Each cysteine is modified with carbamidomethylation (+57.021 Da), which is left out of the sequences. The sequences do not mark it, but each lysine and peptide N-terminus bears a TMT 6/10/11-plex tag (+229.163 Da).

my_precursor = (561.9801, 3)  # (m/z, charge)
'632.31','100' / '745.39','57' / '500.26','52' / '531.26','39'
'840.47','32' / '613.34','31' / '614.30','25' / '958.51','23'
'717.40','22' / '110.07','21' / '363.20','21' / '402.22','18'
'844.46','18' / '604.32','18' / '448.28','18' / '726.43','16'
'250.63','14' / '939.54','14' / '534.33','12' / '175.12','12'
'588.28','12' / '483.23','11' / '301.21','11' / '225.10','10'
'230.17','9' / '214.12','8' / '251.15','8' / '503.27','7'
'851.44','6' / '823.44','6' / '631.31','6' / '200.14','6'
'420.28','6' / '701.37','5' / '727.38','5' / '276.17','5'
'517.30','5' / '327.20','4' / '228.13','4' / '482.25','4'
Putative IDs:
1. GN[+0.9840]ETIVNLIHSTR - 99%
PTMs: deamidation on N2
Molecular formula: C69[13C]4H123N20[15N]O24
Calculated monoisotopic mass: 1682.9154 Da
Precursor error: +1.8 ppm
Explained intensity: 89%
Protein's organism: Mus musculus
Fragment matches:
- y1+, 175.12
- y2+, 276.17
- y3+, 363.20
- y4+, 500.26
- y4++, 250.63
- y5+, 613.34
- y6+, 726.43
- y7+, 840.47
- y8+, 939.54
- b2+, 402.22
- b3+, 531.26
- b4+, 632.31
- b5+, 745.39
- b6+, 844.46
- b7+, 958.51
- y4-H2O+, 482.25
- y4-NH3+, 483.23
- y7-NH3+, 823.44
- b4-H2O+, 614.30
- b5-H2O+, 727.38
- a3+, 503.27
- a4+, 604.32
- a5+, 717.40
- internal NL-CO, 200.14
- internal VN, 214.12
- internal HS, 225.10
- internal NL, 228.13
- internal IH, 251.15
- internal IVN, 327.20
- Imm-H, 110.07
- intact tag, 230.17

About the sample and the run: The material is from Mus musculus. Recorded for this sample: strain: C57BL/6J; material: pancreatic islets.